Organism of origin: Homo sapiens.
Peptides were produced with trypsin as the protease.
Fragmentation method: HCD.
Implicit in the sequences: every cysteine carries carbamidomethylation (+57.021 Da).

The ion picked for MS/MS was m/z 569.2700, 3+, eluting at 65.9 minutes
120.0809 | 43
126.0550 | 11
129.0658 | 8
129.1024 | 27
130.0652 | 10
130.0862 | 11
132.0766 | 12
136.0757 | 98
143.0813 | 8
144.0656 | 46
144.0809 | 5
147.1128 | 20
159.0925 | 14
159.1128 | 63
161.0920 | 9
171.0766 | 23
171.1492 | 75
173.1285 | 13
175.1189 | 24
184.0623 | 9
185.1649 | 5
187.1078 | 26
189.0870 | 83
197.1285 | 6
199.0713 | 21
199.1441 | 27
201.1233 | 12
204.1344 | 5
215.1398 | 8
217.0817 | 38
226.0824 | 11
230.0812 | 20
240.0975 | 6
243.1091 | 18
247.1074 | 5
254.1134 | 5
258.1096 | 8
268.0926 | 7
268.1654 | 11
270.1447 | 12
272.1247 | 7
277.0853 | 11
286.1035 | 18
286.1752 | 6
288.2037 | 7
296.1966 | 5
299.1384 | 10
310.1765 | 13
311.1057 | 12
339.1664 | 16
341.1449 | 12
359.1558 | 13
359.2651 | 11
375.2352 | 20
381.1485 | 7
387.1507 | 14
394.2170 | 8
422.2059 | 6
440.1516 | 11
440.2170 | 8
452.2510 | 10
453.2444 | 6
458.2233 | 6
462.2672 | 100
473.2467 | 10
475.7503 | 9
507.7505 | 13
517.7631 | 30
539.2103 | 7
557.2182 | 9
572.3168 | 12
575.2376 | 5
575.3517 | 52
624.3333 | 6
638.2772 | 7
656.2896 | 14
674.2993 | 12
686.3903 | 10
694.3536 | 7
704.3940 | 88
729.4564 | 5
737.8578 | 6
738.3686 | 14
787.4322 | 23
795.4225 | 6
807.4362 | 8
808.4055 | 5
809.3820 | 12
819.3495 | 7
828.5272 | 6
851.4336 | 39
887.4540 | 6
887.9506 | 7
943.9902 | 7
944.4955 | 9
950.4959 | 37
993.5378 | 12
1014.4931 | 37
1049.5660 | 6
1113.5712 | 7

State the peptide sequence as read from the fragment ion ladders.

Precursor: m/z 569.2700; charge: 3+; neutral mass: 1704.788 Da.

y-ion ladder, read starting at the C-terminus, from H2O plus a proton (19.018):
y1 175.1189: +156.1011 = R
y2 288.2037: +113.0848 = L/I
y3 375.2352: +87.0315 = S
y4 462.2672: +87.0320 = S
y5 575.3517: +113.0845 = L/I
y6 704.3940: +129.0423 = E
y7 851.4336: +147.0396 = M(+15.99)
y8 1014.4931: +163.0595 = Y
y9 1113.5712: +99.0781 = V
From the last y ion to the whole peptide (MH+): 592.22 = an unread stretch

Together the steps give [592.22]VYM[Oxidation]ELSSLR, with each open stretch written as its mass. Any L could be I.

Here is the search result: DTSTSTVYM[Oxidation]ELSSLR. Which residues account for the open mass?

Gap 592.22 -> DTSTST (592.234)
The whole peptide comes to 1704.788 Da, against 1704.788 measured.

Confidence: 99%
Peak assignments:
136.0757 → Y immonium
175.1189 → y1
189.0870 → a2
199.0713 → b2-H2O
217.0817 → b2
286.1035 → b3-H2O
288.2037 → y2
375.2352 → y3
387.1507 → b4-H2O
440.1516 → internal YM[Oxidation]E
462.2672 → y4
475.7503 → y8-CH4SO++
507.7505 → y8++
575.3517 → y5
674.2993 → b7-H2O
686.3903 → y6-H2O
704.3940 → y6
787.4322 → y7-CH4SO
851.4336 → y7
950.4959 → y8-CH4SO
1014.4931 → y8
1049.5660 → y9-CH4SO
1113.5712 → y9